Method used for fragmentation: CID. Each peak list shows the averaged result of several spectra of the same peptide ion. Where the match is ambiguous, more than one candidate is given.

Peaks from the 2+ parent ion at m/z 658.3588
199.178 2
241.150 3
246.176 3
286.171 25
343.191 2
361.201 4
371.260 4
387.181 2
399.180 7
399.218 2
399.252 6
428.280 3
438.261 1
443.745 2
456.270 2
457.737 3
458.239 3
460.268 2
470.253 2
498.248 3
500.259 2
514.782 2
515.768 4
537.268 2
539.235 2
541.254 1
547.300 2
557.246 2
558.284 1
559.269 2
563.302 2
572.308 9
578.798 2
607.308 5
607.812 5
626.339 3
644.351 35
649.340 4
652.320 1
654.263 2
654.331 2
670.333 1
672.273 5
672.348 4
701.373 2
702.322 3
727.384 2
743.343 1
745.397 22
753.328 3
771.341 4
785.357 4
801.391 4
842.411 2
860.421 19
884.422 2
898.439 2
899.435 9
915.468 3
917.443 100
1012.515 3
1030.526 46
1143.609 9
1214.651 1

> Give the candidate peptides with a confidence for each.
TALLGDTPSVDVK
Confidence in the match: very high, 99%

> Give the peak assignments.
ion	m/z
y2	246.176
y3	361.201
y4	460.268
y5	547.300
y6	644.351
y7	745.397
y8	860.421
y9	917.443
y10	1030.526
y10++	515.768
y11	1143.609
y11++	572.308
y12	1214.651
b3	286.171
b4	399.252
b5	456.270
b7	672.348
y3-H2O	343.191
y6-H2O	626.339
y7-H2O	727.384
y8-H2O	842.411
y9-H2O	899.435
y10-H2O	1012.515
y11-H2O++	563.302
b5-H2O	438.261
b7-H2O	654.331
a4	371.260
a5	428.280
parent-H2O++	649.340
int. LGDT	387.181
int. PSVD	399.180
int. LLGD	399.218
int. PSVDV	498.248

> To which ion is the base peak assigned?
That peak, m/z 917.443, is y9: the last 9 residues (GDTPSVDVK), charge 1+.

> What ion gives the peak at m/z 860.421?
m/z 860.421 = y8; the last 8 residues (DTPSVDVK), charge 1+.

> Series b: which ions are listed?
b3, b4, b5 and b7.